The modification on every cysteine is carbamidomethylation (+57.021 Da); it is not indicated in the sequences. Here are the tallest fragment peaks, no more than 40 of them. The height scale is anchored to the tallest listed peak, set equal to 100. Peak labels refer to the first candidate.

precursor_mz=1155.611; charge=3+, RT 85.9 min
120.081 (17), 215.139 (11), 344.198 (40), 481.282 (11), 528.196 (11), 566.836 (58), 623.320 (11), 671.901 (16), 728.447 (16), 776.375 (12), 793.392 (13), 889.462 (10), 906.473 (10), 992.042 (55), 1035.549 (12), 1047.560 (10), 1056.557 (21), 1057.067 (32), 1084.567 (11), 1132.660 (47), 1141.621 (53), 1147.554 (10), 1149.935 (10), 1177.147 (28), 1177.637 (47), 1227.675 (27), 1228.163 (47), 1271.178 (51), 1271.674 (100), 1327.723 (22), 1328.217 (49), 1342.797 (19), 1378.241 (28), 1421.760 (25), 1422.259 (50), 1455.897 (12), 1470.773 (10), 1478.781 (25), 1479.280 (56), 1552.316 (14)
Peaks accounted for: 1132.660 -> y11, 566.836 -> y11^2, 1342.797 -> y13, 671.901 -> y13^2, 1455.897 -> y14, 728.447 -> y14^2, 992.042 -> y19^2, 1056.557 -> y20^2, 1141.621 -> y22^2, 1177.147 -> y23^2, 1227.675 -> y24^2, 1271.178 -> y25^2, 1327.723 -> y26^2, 1378.241 -> y27^2, 1421.760 -> y28^2, 1478.781 -> y29^2, 1552.316 -> y30^2, 215.139 -> b2, 623.320 -> b5, 481.282 -> y9-NH3^2, 1047.560 -> y20-H2O^2, 344.198 -> b3-H2O, 793.392 -> b7-H2O, 906.473 -> b8-H2O, 1149.935 -> precursor-NH3^3, 528.196 -> internal-PEGED, 120.081 -> F immonium, 1057.067 -> y20^2+i, 1271.674 -> y25^2+i, 1328.217 -> y26^2+i, 1422.259 -> y28^2+i, 1479.280 -> y29^2+i
Interpretation: LTFFNSTLSTAGLEPEGEDLPIPGAHRPGVITK
Probability: 90%
Chemical formula: C156H246N40O49 | Intensity explained: 86% | Stretches of unproven order: L1-T2, G12-L13, P15-D19, P21-I22, P23-K33

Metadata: Proteolytic enzyme: trypsin. Fragmentation: HCD; instrument: Orbitrap Fusion Lumos.